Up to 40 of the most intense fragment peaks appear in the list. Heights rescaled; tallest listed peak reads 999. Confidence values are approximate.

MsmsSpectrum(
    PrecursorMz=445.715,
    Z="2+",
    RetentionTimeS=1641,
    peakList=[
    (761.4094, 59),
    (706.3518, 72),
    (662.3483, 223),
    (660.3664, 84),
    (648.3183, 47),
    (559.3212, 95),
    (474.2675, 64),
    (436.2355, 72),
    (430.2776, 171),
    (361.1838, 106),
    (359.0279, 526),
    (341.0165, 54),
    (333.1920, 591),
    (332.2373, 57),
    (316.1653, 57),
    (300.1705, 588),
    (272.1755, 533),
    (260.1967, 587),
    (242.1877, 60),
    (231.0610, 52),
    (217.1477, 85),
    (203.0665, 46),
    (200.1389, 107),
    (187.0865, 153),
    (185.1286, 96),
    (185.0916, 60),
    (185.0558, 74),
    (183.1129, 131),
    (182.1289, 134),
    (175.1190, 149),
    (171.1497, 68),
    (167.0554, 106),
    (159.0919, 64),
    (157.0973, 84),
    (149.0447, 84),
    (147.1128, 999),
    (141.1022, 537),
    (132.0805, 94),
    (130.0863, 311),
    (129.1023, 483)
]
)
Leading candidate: DDTEAAIR (fairly confident)
PTMs: none | Chemical formula: C35H59N11O16 | Intensity explained: 7% | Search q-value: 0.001 | From protein: Neurofilament medium polypeptide (NEFM, P07197) | Order taken from the database: A5-I7
Identified fragments:
175.1190 y1
203.0665 a2
231.0610 b2
430.2776 y4
559.3212 y5
660.3664 y6

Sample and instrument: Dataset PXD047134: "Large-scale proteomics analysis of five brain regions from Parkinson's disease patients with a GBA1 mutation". The sample material stems from Homo sapiens. Sample details: material: brain tissue; clinical group: idiopathic Parkinson's disease. Proteins were cut into peptides with trypsin. Measured on Q Exactive HF (HCD).